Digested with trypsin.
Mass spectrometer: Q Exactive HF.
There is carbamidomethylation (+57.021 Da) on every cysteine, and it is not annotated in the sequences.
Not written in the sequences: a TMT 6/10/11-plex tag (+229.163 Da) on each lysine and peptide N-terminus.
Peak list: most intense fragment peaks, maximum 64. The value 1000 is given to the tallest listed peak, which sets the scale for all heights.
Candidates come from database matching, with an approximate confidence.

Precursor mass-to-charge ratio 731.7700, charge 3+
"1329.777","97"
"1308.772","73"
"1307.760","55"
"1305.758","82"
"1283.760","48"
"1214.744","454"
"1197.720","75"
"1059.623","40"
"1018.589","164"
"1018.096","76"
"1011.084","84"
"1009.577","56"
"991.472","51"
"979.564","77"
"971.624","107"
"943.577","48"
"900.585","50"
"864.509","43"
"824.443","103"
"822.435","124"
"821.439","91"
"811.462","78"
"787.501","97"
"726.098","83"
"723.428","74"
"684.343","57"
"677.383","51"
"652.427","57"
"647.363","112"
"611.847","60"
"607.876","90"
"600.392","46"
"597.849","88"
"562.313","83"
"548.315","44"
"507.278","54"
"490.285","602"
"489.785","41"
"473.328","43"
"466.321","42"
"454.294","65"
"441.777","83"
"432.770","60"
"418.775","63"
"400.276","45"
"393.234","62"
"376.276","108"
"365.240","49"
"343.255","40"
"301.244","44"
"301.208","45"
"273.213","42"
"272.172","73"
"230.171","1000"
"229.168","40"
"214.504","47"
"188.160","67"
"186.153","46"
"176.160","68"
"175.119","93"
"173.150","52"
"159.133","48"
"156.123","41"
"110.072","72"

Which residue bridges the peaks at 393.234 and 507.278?
Here the gap is 114.044, a match for asparagine (N) with its residue mass of 114.043.

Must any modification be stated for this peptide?
No, none.

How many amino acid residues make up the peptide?
Length: 14 residues.

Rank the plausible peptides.
YNKDGSVAIASKPR (prob. 0.99)

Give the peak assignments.
cleaved tag at 230.171, b4^2 at 490.285, y10 at 1214.744, b8^2 at 647.363, y7 at 971.624, y5 at 787.501, y11 at 1329.777, y1 at 175.119, y10^2 at 607.876, b6^2 at 562.313, parent-NH3^3 at 726.098, b4 at 979.564, y10-NH3 at 1197.720, y2 at 272.172, b1 at 393.234, b3^2 at 432.770, b7^2 at 611.847, b2 at 507.278, y6 at 900.585, a1 at 365.240

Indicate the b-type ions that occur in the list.
b1, b2, b3, b4, b6, b7 and b8.

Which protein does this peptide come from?
Succinyl-CoA:3-ketoacid coenzyme A transferase 1, mitochondrial (Oxct1, Q9D0K2), residues 174 to 187.

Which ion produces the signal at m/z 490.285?
Ion b4^2 is the peak at m/z 490.285: the first 4 residues (YNKD), charge 2+.